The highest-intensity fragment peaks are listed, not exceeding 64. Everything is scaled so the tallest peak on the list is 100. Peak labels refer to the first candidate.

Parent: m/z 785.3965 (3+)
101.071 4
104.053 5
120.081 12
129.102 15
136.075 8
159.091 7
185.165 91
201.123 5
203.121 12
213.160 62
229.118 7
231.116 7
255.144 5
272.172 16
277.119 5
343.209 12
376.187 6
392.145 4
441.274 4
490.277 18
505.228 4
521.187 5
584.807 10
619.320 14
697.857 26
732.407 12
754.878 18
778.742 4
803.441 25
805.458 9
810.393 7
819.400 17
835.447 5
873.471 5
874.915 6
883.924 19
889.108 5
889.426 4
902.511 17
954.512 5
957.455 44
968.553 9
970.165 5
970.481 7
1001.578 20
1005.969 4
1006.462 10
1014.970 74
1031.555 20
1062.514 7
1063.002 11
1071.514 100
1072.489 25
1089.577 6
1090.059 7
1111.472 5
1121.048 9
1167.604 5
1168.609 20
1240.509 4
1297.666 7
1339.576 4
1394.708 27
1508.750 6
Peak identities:
- y2, 272.172
- y3, 343.209
- y4, 490.277
- y5, 619.320
- y6, 732.407
- y7, 803.441
- y8, 902.511
- y9, 1031.555
- y10, 1168.609
- y10^2, 584.807
- y11, 1297.666
- y12, 1394.708
- y12^2, 697.857
- y13, 1508.750
- y13^2, 754.878
- y14^2, 819.400
- y15^2, 883.924
- y16^2, 957.455
- y17^2, 1014.970
- y18^2, 1071.514
- y19^2, 1121.048
- b2, 213.160
- b4, 441.274
- y2-NH3, 255.144
- y14-H2O^2, 810.393
- y15-H2O^2, 874.915
- y17-H2O^2, 1005.969
- y17-NH3^2, 1006.462
- y18-H2O^2, 1062.514
- y18-NH3^2, 1063.002
- a2, 185.165
- int. ID-CO, 201.123
- int. ID, 229.118
- int. FE, 277.119
- int. IDF, 376.187
- int. DFE, 392.145
- int. IDFE, 505.228
- int. DFEE, 521.187
- imm. F, 120.081
Candidates, best first:
#1 LVIDFEENPEHEVALEFAPR | 0.99
Modified residues: none | Molecular formula: C107H160N26O34 | Monoisotopic mass: 2353.1590 Da | Precursor error: +3.7 ppm | From protein: GreA/GreB family elongation factor (Amuc_0531, B2UNZ9) | Species: Akkermansia muciniphila | Measured neutral mass: 2353.168 Da | Order not fixed by the main ion series: P19-R20

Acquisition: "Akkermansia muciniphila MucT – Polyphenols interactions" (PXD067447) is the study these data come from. Sample: Akkermansia muciniphila ATCC BAA-835. Recorded for this sample: strain: MucT (ATCC BAA-835); material: cells; medium: basal medium; treatment: vehicle control; time: 21 h. The peptides come from proteins digested with trypsin. Instrument: Orbitrap Exploris 480 (fragmentation by HCD).